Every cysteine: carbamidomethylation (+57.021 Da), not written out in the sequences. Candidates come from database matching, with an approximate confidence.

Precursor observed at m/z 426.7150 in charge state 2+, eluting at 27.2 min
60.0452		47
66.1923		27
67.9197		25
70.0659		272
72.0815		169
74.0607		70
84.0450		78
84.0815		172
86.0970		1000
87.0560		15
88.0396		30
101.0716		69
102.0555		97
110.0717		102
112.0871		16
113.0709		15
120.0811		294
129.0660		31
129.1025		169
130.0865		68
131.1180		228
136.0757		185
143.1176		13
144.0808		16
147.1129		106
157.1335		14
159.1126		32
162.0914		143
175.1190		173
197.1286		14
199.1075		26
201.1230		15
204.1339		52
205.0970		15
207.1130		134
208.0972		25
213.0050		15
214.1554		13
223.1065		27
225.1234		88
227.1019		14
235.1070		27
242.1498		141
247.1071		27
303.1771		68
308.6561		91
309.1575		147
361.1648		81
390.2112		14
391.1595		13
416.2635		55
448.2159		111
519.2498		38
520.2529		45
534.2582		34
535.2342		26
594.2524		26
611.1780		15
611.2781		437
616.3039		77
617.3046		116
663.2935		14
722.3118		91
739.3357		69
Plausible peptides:
#1 LQYSGER [0.90]
Modifications: none
Chemical formula: C36H57N11O13
Precursor mass error: +2.0 ppm
Share of listed intensity explained: 46%
Bond coverage: 4 of 6
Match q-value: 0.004
Species: Homo sapiens
Measured neutral mass: 851.415 Da
Order not fixed by the main ion series: S4-E6
Fragment assignments: y1 at 175.1190 | y4 at 448.2159 | y5 at 611.2781 | y6 at 739.3357 | b2 at 242.1498 | y5-NH3 at 594.2524 | y6-NH3 at 722.3118 | y6-H2O++ at 361.1648 | b2-NH3 at 225.1234 | a2 at 214.1554 | imm(S) at 60.0452 | imm(E-H2O) at 84.0450 | imm(L/I) at 86.0970 | imm(Q) at 101.0716 | imm(E) at 102.0555 | imm(R-NH3) at 112.0871 | imm(Y) at 136.0757

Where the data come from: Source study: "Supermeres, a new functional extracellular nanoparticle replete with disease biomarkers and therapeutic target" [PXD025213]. The biological material was derived from Homo sapiens. Enzymatic digestion was performed using trypsin. The measurements used Q Exactive Plus as the mass spectrometer and HCD for fragmentation.